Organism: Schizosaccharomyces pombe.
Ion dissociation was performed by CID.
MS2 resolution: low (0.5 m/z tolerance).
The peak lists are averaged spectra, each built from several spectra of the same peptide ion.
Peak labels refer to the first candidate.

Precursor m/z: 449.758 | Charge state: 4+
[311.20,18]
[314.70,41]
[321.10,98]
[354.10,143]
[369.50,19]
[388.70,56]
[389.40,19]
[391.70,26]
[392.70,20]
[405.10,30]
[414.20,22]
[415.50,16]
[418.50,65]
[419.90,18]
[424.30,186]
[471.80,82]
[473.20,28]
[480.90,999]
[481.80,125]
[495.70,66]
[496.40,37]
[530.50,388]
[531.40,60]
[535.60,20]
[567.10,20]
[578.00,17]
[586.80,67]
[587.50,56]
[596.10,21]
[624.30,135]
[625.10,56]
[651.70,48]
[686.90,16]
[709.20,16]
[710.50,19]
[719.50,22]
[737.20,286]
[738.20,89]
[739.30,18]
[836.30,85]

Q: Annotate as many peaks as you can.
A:
y8^3	321.10
y9^3	354.10
y6^2	388.70
b3 or y7^2	424.30
y8-18^2	471.80
y8^2	480.90
y9^2	530.50
y10^2	586.80
b5	624.30
y11^2	651.70
b6-18	719.50
b6	737.20
b6 13C	738.20
b7	836.30

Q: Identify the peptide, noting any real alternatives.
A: FYIAELVLALEHLHK (prob. 0.99)

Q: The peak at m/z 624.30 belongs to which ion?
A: The m/z 624.30 peak is b5, meaning the first 5 residues (FYIAE), charge 1+.